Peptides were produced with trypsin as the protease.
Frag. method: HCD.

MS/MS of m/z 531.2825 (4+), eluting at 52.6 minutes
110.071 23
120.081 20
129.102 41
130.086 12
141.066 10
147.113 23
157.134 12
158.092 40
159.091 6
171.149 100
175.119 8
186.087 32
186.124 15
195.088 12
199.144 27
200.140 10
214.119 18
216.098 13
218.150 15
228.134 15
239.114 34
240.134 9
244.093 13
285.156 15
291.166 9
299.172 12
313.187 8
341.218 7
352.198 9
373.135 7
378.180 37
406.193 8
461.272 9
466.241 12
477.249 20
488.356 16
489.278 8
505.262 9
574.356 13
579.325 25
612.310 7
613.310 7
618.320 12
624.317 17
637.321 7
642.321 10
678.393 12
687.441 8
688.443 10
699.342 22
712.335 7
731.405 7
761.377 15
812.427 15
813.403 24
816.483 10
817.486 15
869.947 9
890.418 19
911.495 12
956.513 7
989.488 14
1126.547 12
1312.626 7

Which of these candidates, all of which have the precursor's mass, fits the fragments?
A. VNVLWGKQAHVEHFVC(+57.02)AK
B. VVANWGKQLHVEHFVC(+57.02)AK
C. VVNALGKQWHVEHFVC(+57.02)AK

C; VVNALGKQWHVEHFVC(+57.02)AK.

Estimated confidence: 99%
Interpreted peaks: 110.071 immonium H | 120.081 immonium F | 129.102 y1-H2O | 130.086 y1-NH3 | 147.113 y1 | 158.092 internal NA-CO | 159.091 immonium W | 171.149 a2 | 186.087 internal NA | 186.124 internal GK | 199.144 b2 | 200.140 y2-H2O | 214.119 internal VN | 218.150 y2 | 285.156 internal VNA | 299.172 internal NAL | 313.187 b3 | 378.180 y3 | 477.249 y4 | 624.317 y5 | 712.335 y11-NH3^2 | 761.377 y6 | 813.403 y13^2 | 869.947 y14^2 | 890.418 y7 | 989.488 y8 | 1126.547 y9 | 1312.626 y10